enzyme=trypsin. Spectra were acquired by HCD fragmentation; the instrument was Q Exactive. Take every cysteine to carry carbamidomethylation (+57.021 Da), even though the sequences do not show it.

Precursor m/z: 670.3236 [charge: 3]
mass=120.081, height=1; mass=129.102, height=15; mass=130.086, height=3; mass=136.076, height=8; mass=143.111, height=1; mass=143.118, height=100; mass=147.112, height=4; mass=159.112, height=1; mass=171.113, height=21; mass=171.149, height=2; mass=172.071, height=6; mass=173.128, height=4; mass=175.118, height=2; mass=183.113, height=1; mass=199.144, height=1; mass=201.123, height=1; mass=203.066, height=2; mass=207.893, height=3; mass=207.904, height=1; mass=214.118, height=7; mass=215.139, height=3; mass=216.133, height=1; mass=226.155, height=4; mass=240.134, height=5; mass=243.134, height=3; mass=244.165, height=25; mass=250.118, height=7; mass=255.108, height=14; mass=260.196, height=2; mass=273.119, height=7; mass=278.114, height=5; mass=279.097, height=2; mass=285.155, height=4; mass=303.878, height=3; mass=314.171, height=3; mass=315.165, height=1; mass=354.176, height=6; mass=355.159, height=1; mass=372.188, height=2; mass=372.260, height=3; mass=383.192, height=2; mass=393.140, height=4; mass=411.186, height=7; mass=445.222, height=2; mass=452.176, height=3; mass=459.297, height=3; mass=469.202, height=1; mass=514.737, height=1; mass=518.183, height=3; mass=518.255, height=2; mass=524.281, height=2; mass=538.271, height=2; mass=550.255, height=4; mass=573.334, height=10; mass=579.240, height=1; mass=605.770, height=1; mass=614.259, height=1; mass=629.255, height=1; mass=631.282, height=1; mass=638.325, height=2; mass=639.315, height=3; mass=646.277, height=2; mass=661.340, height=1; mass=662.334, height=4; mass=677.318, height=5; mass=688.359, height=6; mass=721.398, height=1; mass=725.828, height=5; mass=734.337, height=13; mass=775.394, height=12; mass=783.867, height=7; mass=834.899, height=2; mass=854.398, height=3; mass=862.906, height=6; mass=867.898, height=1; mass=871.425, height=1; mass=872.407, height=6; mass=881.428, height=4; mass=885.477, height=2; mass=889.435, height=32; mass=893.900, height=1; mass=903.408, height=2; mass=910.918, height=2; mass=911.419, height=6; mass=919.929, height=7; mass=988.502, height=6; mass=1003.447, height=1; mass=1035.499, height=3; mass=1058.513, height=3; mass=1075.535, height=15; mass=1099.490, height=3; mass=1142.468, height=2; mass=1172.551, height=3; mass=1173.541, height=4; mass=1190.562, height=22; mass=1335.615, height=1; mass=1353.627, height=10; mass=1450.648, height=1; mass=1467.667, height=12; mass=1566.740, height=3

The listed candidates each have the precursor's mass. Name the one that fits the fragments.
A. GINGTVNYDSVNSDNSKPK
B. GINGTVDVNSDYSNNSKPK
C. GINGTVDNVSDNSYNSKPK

Best fit: A
b and y ions with a match: 22 for A, 13 for B and 13 for C.

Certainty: 99%
Fragment ions: 147.112 -> y1, 244.165 -> y2, 372.260 -> y3, 573.334 -> y5, 688.359 -> y6, 775.394 -> y7, 889.435 -> y8, 445.222 -> y8²⁺, 988.502 -> y9, 1075.535 -> y10, 538.271 -> y10²⁺, 1190.562 -> y11, 1353.627 -> y12, 677.318 -> y12²⁺, 1467.667 -> y13, 734.337 -> y13²⁺, 1566.740 -> y14, 783.867 -> y14²⁺, 862.906 -> y16²⁺, 919.929 -> y17²⁺, 171.113 -> b2, 285.155 -> b3, 129.102 -> y1-H2O, 130.086 -> y1-NH3, 226.155 -> y2-H2O, 871.425 -> y8-H2O, 872.407 -> y8-NH3, 1058.513 -> y10-NH3, 1172.551 -> y11-H2O, 1173.541 -> y11-NH3, 1335.615 -> y12-H2O, 1450.648 -> y13-NH3, 725.828 -> y13-NH3²⁺, 854.398 -> y16-NH3²⁺, 910.918 -> y17-H2O²⁺, 911.419 -> y17-NH3²⁺, 524.281 -> b6-H2O, 638.325 -> b7-H2O, 1003.447 -> b10-H2O, 143.118 -> a2, 172.071 -> internal NG, 173.128 -> internal TV-CO, 183.113 -> internal TV-H2O, 201.123 -> internal TV, 203.066 -> internal DS, 214.118 -> internal VN, 216.133 -> internal SK, 250.118 -> internal NY-CO, 255.108 -> internal NGT-H2O, 273.119 -> internal NGT, 278.114 -> internal NY, 279.097 -> internal YD, 315.165 -> internal TVN, 372.188 -> internal NGTV, 393.140 -> internal NYD, 136.076 -> Y immonium